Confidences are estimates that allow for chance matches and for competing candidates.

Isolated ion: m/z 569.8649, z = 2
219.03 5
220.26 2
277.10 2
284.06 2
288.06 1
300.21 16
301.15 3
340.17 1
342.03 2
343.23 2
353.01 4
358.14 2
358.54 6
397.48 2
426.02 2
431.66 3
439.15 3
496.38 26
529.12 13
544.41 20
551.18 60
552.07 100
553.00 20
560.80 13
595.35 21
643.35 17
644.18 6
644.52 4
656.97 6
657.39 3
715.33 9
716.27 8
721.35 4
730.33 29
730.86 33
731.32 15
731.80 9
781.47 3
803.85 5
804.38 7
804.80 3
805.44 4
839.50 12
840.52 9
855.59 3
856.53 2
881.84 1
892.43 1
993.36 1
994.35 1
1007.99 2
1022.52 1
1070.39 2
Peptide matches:
1. ALVLFVPVPAL | confident, 99%
Theoretical neutral mass: 1137.7162 Da | Precursor error: -0.8 ppm | Organism: Saccharomyces cerevisiae | Precursor neutral mass: 1137.715 Da
Annotation:
219.03 5 unassigned
220.26 2 unassigned
277.10 2 unassigned
284.06 2 b3
288.06 1 unassigned
300.21 16 y3
301.15 3 unassigned
340.17 1 unassigned
342.03 2 unassigned
343.23 2 unassigned
353.01 4 unassigned
358.14 2 unassigned
358.54 6 unassigned
397.48 2 unassigned
426.02 2 unassigned
431.66 3 unassigned
439.15 3 unassigned
496.38 26 y5
529.12 13 unassigned
544.41 20 b5
551.18 60 unassigned
552.07 100 unassigned
553.00 20 unassigned
560.80 13 precursor-H2O++
595.35 21 y6
643.35 17 b6
644.18 6 b6 iso1
644.52 4 unassigned
656.97 6 unassigned
657.39 3 unassigned
715.33 9 unassigned
716.27 8 unassigned
721.35 4 unassigned
730.33 29 unassigned
730.86 33 unassigned
731.32 15 unassigned
731.80 9 unassigned
781.47 3 unassigned
803.85 5 unassigned
804.38 7 unassigned
804.80 3 unassigned
805.44 4 unassigned
839.50 12 b8
840.52 9 unassigned
855.59 3 y8
856.53 2 y8 iso1
881.84 1 unassigned
892.43 1 unassigned
993.36 1 unassigned
994.35 1 unassigned
1007.99 2 unassigned
1022.52 1 unassigned
1070.39 2 unassigned

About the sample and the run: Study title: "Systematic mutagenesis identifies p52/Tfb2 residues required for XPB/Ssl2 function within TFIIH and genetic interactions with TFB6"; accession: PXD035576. Sample origin: Saccharomyces cerevisiae. The sample: material: Rad3-protein A immunoprecipitate (TFIIH) from whole-cell extract; medium: CSM minus leucine; extract: IgG pull-down, TEV elution, trypsin digest. Digestion protease: trypsin. What were the spectra measured on? Orbitrap Eclipse. Expect fragment mass errors of up to 0.5 m/z.